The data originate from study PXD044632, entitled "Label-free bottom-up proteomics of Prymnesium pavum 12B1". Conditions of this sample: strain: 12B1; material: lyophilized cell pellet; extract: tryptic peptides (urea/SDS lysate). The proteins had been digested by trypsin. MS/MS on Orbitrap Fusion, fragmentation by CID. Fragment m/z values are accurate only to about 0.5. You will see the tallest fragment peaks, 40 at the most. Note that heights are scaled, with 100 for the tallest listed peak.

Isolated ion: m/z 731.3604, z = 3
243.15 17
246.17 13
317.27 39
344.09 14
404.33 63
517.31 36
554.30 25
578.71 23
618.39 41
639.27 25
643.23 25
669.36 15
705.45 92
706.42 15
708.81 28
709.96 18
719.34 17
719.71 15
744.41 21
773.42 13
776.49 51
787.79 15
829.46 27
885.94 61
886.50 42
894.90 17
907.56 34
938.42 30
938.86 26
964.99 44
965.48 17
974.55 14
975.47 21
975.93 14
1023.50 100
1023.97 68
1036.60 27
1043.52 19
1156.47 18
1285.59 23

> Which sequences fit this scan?
NQTPISSEEGLEMASTISAVK - 99%

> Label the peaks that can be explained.
mz,ion
1023.50,b20++
705.45,y7
404.33,y4
885.94,b17-H2O++
776.49,y8
964.99,b19-H2O++
618.39,y6
317.27,y3
517.31,y5
907.56,y9
938.42,b18++
708.81,b13++
829.46,a8 or b16-H2O++
1036.60,y10
643.23,b12++
554.30,b5
1285.59,b12
578.71,b11++
975.47,y19++
744.41,b14++
1043.52,b10
1156.47,b11
894.90,b17++
243.15,b2
787.79,b15++
706.42,y7 iso1
344.09,b3
246.17,y2

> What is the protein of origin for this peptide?
Uncharacterized protein (AB1Y20_012875, A0AB34ILZ6), residues 136 to 156.